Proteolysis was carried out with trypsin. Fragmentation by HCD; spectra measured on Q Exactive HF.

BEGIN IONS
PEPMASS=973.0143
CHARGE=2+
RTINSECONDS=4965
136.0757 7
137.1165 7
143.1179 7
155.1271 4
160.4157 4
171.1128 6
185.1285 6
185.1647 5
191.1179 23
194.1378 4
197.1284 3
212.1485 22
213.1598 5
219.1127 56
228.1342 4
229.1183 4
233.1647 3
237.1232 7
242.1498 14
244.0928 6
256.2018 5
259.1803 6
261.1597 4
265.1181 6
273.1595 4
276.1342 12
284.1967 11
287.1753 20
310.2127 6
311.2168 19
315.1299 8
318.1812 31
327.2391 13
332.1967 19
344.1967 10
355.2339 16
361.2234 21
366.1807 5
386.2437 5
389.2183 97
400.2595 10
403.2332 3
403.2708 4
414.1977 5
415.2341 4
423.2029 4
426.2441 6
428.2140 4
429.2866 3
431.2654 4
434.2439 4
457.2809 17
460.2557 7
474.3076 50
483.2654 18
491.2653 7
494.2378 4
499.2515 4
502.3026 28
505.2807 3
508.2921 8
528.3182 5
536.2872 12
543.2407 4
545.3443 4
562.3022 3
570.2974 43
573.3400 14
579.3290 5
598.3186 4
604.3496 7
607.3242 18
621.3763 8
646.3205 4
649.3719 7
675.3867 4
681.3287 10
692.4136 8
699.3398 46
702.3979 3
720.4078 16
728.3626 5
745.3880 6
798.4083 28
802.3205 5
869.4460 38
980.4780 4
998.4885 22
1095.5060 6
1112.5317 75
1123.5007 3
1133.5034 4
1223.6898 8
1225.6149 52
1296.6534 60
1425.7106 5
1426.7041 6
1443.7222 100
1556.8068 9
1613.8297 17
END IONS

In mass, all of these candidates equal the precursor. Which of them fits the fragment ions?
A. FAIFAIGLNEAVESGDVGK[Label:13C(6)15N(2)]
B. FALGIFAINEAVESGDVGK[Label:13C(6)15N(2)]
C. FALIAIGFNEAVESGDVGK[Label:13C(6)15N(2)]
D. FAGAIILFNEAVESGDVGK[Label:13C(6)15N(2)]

B, that is, FALGIFAINEAVESGDVGK[Label:13C(6)15N(2)]. Tally of matched b and y ions: 16 for A, 22 for B, 14 for C and 15 for D.

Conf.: 99%
Matched peaks: 137.1165 is y(1)-H2O, 143.1179 is LG-CO internal, 155.1271 is y(1), 171.1128 is LG internal, 185.1285 is AL internal, 191.1179 is a(2), 194.1378 is y(2)-H2O, 212.1485 is y(2), 219.1127 is b(2), 228.1342 is IN internal, 229.1183 is VE internal, 233.1647 is IF-CO internal, 242.1498 is ALG internal, 244.0928 is NE internal, 261.1597 is IF internal, 284.1967 is LGI internal, 311.2168 is y(3), 315.1299 is NEA internal, 318.1812 is GIF internal, 332.1967 is b(3), 355.2339 is ALGI internal, 361.2234 is a(4), 389.2183 is b(4), 414.1977 is NEAV internal, 426.2441 is y(4), 428.2140 is AINE internal, 431.2654 is LGIF internal, 474.3076 is a(5), 483.2654 is y(5), 502.3026 is b(5), 570.2974 is y(6), 621.3763 is a(6), 649.3719 is b(6), 681.3287 is y(7)-H2O, 692.4136 is a(7), 699.3398 is y(7), 702.3979 is b(7)-H2O, 720.4078 is b(7), 798.4083 is y(8), 869.4460 is y(9), 980.4780 is y(10)-H2O, 998.4885 is y(10), 1095.5060 is y(11)-NH3, 1112.5317 is y(11), 1225.6149 is y(12), 1296.6534 is y(13), 1425.7106 is y(14)-H2O, 1426.7041 is y(14)-NH3, 1443.7222 is y(14), 1556.8068 is y(15), 1613.8297 is y(16)